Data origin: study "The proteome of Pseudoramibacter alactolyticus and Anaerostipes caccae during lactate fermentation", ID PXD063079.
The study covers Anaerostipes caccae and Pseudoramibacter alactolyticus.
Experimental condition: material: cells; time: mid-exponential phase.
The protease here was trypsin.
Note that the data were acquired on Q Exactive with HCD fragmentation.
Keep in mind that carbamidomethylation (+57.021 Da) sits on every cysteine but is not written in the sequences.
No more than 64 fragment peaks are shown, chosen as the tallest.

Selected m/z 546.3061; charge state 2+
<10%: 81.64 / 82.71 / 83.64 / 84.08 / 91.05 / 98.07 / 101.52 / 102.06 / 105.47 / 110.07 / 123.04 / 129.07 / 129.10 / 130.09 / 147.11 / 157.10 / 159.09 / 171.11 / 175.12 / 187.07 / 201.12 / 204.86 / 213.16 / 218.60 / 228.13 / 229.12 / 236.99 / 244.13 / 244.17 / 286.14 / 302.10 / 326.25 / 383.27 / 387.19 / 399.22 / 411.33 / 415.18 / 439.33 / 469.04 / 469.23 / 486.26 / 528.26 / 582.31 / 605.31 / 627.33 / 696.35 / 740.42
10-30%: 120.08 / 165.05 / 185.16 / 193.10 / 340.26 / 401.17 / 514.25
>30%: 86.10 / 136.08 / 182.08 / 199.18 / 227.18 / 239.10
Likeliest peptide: IILVGEDLGY
Reliability: confident
Formula: C51H82N10O16; Theoretical neutral mass: 1090.5910 Da; Precursor mass error: +6.1 ppm; Matched intensity: 74%; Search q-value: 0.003; Protein: LUD domain-containing protein (ANACAC_01361, B0MCR9); Position in protein: 202-211; Measured neutral mass: 1090.598 Da
Identified fragments: 86.10 immonium L/I; 102.06 immonium E; 129.10 internal VG-CO; 136.08 immonium Y; 157.10 internal VG; 171.11 internal LG; 182.08 y1; 185.16 internal LV-CO; 187.07 internal GE; 199.18 a2; 201.12 internal DL-CO; 213.16 internal LV; 227.18 b2; 229.12 internal DL; 239.10 y2; 286.14 internal VGE; 302.10 internal GED; 326.25 internal ILV; 340.26 b3; 383.27 internal ILVG; 399.22 internal LVGE; 401.17 internal VGED; 411.33 a4; 415.18 internal GEDL; 439.33 b4; 740.42 b7